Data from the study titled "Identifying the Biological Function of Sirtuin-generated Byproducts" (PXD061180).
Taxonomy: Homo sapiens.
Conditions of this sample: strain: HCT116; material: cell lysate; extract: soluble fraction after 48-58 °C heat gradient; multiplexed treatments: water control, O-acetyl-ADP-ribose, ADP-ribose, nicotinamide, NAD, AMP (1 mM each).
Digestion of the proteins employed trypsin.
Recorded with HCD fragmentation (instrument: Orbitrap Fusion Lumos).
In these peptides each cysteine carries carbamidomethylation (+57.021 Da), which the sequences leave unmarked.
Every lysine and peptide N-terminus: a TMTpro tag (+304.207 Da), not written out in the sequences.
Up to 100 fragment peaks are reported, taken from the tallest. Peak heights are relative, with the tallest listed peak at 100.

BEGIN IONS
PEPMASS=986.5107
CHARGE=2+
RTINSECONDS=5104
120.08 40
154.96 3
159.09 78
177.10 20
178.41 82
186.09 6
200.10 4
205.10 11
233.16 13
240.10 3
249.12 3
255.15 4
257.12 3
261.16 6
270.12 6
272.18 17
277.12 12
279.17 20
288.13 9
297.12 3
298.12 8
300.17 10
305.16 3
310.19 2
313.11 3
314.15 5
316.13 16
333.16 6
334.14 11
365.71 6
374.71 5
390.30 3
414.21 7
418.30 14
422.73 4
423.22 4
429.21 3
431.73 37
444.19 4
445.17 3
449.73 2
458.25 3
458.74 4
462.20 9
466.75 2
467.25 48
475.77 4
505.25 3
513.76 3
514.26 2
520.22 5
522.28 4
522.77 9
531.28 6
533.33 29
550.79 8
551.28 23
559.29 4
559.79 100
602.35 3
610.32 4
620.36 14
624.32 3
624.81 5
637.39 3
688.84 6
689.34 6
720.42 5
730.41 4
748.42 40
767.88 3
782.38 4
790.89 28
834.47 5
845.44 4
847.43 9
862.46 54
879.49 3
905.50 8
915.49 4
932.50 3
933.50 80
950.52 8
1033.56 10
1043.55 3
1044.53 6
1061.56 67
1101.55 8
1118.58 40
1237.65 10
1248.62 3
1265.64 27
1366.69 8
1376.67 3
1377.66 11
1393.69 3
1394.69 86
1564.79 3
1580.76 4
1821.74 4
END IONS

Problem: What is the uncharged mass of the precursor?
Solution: It comes to 1971.007 Da, via (m/z − 1.00728) × 2.

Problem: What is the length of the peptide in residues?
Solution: The peptide has 14 residues.

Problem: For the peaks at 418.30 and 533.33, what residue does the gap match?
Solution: That is a gap of 115.03, so it matches aspartate (D) (residue mass 115.03).

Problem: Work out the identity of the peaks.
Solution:
- 120.08: imm. F
- 159.09: imm. W
- 177.10: GF-CO internal
- 186.09: NA internal
- 200.10: AQ internal
- 205.10: GF internal
- 249.12: FE-CO internal
- 257.12: AQG internal
- 261.16: y2-H2O
- 272.18: WL-CO internal
- 277.12: FE internal
- 279.17: y2
- 288.13: EW-CO internal
- 298.12: EW-H2O internal
- 300.17: WL internal
- 314.15: QNA internal
- 316.13: EW internal
- 333.16: QGF internal
- 334.14: GFE internal
- 390.30: a1
- 418.30: b1
- 429.21: EWL internal
- 445.17: DSQN internal
- 462.20: QGFE internal
- 520.22: GFEW internal
- 533.33: b2
- 602.35: b3-H2O
- 620.36: b3
- 720.42: a4
- 730.41: b4-H2O
- 748.42: b4
- 834.47: a5
- 845.44: b5-NH3
- 862.46: b5
- 905.50: a6
- 915.49: b6-H2O
- 933.50: b6
- 1033.56: a7
- 1043.55: b7-H2O
- 1044.53: b7-NH3
- 1061.56: b7
- 1101.55: b8-NH3
- 1118.58: b8
- 1237.65: a9
- 1248.62: b9-NH3
- 1265.64: b9
- 1366.69: a10
- 1376.67: b10-H2O
- 1377.66: b10-NH3
- 1394.69: b10
- 1580.76: b11

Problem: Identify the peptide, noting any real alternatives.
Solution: {"LDSQNAQGFEWLFL": 0.99}